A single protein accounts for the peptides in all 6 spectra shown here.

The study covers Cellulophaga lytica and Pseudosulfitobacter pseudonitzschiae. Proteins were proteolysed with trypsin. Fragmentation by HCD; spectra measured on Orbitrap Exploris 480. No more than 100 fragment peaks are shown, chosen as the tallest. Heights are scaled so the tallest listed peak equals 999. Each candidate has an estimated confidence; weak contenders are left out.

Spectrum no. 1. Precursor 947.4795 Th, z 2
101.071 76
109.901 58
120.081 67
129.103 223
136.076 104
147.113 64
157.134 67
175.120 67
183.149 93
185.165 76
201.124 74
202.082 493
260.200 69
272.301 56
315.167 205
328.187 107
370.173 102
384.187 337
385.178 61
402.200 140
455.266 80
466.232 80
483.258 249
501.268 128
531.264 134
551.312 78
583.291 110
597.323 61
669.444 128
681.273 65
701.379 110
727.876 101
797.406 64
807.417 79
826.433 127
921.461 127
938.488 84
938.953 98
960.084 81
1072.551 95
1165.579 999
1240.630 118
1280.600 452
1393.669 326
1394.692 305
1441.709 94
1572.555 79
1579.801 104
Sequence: SNISVIDPFNYLNNQR (0.99)
Assignments:
y1 175.12
y4 531.26
y6 807.42
y7 921.46
y9 1165.58
y9++ 583.29
y10 1280.60
y11 1393.67
y13 1579.80
b2 202.08
b3 315.17
b4 402.20
b5 501.27
b8 826.43
b4-H2O 384.19
b4-NH3 385.18
b5-H2O 483.26
b6-NH3 597.32
parent-H2O++ 938.49
parent-NH3++ 938.95
int. IS 201.12
int. VID 328.19
imm Q 101.07
imm F 120.08
imm Y 136.08

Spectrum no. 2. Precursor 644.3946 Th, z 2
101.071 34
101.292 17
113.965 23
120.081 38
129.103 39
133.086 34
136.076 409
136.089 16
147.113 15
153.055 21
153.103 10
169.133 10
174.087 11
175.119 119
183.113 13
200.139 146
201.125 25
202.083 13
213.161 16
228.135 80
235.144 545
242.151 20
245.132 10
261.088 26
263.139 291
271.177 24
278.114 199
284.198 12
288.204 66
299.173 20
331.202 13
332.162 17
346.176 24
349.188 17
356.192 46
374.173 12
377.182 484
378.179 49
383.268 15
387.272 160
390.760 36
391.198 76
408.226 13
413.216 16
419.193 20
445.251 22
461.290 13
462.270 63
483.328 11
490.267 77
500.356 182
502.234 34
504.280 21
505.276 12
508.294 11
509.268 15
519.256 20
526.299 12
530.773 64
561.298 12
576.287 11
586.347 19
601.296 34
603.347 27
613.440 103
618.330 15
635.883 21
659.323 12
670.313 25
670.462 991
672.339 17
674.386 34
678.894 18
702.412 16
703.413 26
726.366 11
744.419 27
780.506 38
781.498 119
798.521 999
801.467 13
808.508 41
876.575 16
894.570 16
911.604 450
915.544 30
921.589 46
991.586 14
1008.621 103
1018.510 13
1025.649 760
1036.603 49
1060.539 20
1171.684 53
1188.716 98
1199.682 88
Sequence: VYNLQGLIVLR (0.99)
Assignments:
y1 175.12
y2 288.20
y3 387.27
y4 500.36
y5 613.44
y6 670.46
y7 798.52
y8 911.60
y9 1025.65
y10 1188.72
b2 263.14
b3 377.18
b4 490.27
b5 618.33
y2-NH3 271.18
y4-NH3 483.33
y7-NH3 781.50
y8-NH3 894.57
y9-NH3 1008.62
y10-NH3 1171.68
y10-NH3++ 586.35
b5-NH3 601.30
a2 235.14
a3 349.19
a4 462.27
parent-NH3++ 635.88
int. NL-CO 200.14
int. IV 213.16
int. NL 228.14
int. LQ 242.15
int. YN 278.11
int. GLI 284.20
int. LQG 299.17
int. NLQ 356.19
int. GLIV 383.27
int. YNL 391.20
int. NLQG 413.22
int. YNLQ 519.26
imm Q 101.07
imm Y 136.08

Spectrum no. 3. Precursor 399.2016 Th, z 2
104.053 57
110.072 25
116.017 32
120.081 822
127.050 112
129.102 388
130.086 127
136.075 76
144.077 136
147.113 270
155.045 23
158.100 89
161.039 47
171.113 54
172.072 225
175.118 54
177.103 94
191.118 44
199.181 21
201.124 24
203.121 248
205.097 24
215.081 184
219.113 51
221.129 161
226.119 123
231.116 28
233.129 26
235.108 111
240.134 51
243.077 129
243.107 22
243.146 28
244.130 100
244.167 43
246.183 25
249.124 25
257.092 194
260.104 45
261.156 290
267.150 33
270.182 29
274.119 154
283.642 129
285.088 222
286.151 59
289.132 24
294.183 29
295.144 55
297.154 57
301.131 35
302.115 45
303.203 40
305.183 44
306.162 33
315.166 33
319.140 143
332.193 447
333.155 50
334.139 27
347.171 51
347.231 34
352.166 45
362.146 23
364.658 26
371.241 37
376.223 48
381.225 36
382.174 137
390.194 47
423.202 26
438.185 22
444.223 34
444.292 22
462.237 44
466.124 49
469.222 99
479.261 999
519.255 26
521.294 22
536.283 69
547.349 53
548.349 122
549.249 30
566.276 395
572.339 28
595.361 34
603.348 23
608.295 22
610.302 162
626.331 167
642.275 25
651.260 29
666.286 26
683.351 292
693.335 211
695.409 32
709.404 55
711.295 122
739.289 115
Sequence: NGFFANK (0.99)
Assignments:
y1 147.11
y2 261.16
y3 332.19
y4 479.26
y4++ 240.13
y5 626.33
y6 683.35
b2 172.07
b3 319.14
y1-H2O 129.10
y1-NH3 130.09
y2-H2O 243.15
y2-NH3 244.13
y3-NH3 315.17
y4-NH3 462.24
b2-NH3 155.05
b3-H2O 301.13
b3-NH3 302.12
a2 144.08
parent-H2O++ 390.19
int. GF-CO 177.10
int. FA-CO 191.12
int. GF 205.10
int. FA 219.11
int. FF-CO 267.15
int. FF 295.14
int. FAN 333.16
int. GFF 352.17
int. GFFA 423.20
imm F 120.08

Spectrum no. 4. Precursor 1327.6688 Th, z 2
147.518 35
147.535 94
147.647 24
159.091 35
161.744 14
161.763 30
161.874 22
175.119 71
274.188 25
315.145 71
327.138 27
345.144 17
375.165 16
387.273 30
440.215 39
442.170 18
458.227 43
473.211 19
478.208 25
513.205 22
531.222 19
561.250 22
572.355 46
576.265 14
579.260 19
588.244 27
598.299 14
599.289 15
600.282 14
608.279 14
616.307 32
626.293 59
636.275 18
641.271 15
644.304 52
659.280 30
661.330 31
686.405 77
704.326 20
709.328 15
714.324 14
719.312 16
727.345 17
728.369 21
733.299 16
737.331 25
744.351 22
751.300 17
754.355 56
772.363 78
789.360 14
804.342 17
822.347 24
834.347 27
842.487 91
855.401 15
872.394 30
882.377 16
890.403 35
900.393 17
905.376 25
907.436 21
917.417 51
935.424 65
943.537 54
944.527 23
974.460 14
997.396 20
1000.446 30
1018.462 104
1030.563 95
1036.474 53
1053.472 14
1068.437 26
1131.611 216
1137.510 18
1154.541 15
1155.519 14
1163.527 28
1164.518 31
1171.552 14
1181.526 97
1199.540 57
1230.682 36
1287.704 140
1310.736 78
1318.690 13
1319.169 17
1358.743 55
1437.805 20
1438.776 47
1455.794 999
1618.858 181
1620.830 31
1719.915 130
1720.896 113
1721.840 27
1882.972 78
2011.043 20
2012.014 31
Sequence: LADGTWQYTYPAGVTSTGVNGQLVR (0.99)
Assignments:
y1 175.12
y2 274.19
y3 387.27
y5 572.36
y6 686.41
y8 842.49
y9 943.54
y10 1030.56
y11 1131.61
y12 1230.68
y13 1287.70
y14 1358.74
y15 1455.79
y16 1618.86
y17 1719.92
y18 1882.97
y19 2011.04
b5 458.23
b6 644.30
b7 772.36
b8 935.42
b9 1036.47
b10 1199.54
y15-NH3 1438.78
b5-H2O 440.22
b6-H2O 626.29
b7-H2O 754.36
b8-H2O 917.42
b9-H2O 1018.46
b10-H2O 1181.53
a6 616.31
a8 907.44
a10 1171.55
parent-NH3++ 1319.17
int. WQ 315.15
int. ADGT 345.14
int. WQY 478.21
int. TWQY 579.26
imm W 159.09

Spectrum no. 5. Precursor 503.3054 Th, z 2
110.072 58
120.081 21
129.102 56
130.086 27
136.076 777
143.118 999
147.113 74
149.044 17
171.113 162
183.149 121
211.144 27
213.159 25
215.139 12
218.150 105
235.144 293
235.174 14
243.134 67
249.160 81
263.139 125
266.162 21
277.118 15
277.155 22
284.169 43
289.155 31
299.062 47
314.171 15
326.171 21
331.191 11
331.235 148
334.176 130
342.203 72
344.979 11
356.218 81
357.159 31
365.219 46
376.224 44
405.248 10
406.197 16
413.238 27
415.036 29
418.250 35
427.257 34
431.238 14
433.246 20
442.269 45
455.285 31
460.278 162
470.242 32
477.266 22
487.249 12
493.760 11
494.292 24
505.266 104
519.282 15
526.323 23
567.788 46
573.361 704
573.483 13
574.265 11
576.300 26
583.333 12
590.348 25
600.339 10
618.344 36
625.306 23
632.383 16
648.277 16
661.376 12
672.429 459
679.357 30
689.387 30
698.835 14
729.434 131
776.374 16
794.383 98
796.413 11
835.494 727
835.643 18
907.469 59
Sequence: GIYVLELAK (0.99)
Assignments:
y1 147.11
y2 218.15
y3 331.24
y4 460.28
y5 573.36
y6 672.43
y7 835.49
y7++ 418.25
b2 171.11
b3 334.18
b4 433.25
y1-H2O 129.10
y1-NH3 130.09
y4-H2O 442.27
a2 143.12
a4 405.25
int. VL 213.16
int. LE-CO 215.14
int. YV-CO 235.14
int. LE 243.13
int. IY-CO 249.16
int. YV 263.14
int. IY 277.16
int. ELA 314.17
int. VLE 342.20
int. LEL 356.22
int. IYV 376.22
int. LELA 427.26
int. VLEL 455.29
int. YVLE 505.27
imm Y 136.08

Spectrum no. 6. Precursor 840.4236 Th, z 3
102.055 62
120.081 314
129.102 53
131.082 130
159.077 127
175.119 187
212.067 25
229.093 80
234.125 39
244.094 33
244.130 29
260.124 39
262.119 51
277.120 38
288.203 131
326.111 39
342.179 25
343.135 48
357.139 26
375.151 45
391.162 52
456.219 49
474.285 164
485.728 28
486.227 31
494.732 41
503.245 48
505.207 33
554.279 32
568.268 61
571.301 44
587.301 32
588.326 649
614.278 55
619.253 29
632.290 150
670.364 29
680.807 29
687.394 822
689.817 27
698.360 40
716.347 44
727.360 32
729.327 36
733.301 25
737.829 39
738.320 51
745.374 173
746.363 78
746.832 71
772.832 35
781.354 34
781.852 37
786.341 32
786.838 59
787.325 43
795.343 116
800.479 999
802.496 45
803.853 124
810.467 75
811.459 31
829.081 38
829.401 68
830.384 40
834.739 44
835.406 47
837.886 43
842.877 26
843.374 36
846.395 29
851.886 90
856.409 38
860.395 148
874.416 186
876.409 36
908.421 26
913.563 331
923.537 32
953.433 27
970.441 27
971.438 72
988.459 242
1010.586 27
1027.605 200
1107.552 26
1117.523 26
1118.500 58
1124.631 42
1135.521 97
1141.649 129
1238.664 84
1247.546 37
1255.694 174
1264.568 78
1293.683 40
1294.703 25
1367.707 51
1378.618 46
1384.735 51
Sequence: SATDKELENFENNNLLVNWIR (0.99)
Assignments:
y1 175.12
y2 288.20
y3 474.29
y4 588.33
y5 687.39
y6 800.48
y7 913.56
y8 1027.61
y9 1141.65
y10 1255.69
y11 1384.74
b2 159.08
b3 260.12
b4 375.15
b5 503.25
b6 632.29
b7 745.37
b8 874.42
b9 988.46
b9++ 494.73
b10 1135.52
b10++ 568.27
b11 1264.57
b12 1378.62
b12++ 689.82
b13++ 746.83
b14++ 803.85
b15++ 860.40
y4-NH3 571.30
y5-NH3 670.36
y8-NH3 1010.59
y9-NH3 1124.63
y10-NH3 1238.66
y11-NH3 1367.71
b4-H2O 357.14
b6-H2O 614.28
b7-H2O 727.36
b8-H2O 856.41
b9-H2O 970.44
b9-NH3 971.44
b9-H2O++ 485.73
b10-H2O 1117.52
b10-NH3 1118.50
b11-NH3 1247.55
b12-H2O++ 680.81
b13-H2O++ 737.83
b13-NH3++ 738.32
b14-NH3++ 795.34
b15-NH3++ 851.89
b16-NH3++ 908.42
a2 131.08
int. NN 229.09
int. NF-CO 234.13
int. EN 244.09
int. DK 244.13
int. NF 262.12
int. FE 277.12
int. NNL 342.18
int. NNN 343.14
int. ENF 391.16
int. NNNL 456.22
int. NFEN 505.21
imm E 102.06
imm F 120.08
b9-H2O++ iso1 486.23

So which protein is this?
Beta-agarase (Celly_2860, F0RBM7, Cellulophaga lytica).

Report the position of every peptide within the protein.
NGFFANK (190-196), LADGTWQYTYPAGVTSTGVNGQLVR (268-292), SNISVIDPFNYLNNQR (312-327), SATDKELENFENNNLLVNWIR (351-371), VYNLQGLIVLR (427-437), GIYVLELAK (453-461).

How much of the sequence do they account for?
Of the 475 residues in the protein, the peptides cover 89, or 19%.